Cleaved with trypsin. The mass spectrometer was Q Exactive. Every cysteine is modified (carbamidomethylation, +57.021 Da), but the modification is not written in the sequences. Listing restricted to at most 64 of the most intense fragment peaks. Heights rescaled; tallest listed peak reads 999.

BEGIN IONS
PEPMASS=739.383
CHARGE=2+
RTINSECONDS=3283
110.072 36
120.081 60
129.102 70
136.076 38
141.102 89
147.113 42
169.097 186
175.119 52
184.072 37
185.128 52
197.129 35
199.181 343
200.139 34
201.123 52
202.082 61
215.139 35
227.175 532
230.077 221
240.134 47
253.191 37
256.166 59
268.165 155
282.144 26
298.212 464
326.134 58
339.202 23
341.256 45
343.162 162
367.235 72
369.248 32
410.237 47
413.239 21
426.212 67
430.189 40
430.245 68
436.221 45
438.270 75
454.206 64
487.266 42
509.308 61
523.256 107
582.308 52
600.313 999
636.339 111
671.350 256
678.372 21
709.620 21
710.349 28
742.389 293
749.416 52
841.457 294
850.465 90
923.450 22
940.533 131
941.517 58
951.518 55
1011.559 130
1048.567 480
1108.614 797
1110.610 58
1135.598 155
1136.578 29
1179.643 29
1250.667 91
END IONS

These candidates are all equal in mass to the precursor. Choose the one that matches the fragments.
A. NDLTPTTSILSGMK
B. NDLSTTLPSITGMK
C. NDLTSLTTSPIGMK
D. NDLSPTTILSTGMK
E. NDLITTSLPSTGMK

Selected: D, NDLSPTTILSTGMK.

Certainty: high
Marked peaks:
y10	1048.567
b2	230.077
b3	343.162
y11	1135.598
y6	636.339
y5	523.256
y8	850.465
y1-H2O	129.102
a2	202.082
b3-NH3	326.134
y9	951.518
y7	749.416
y4	436.221
y1	147.113
b4	430.189
int. PTTI	413.239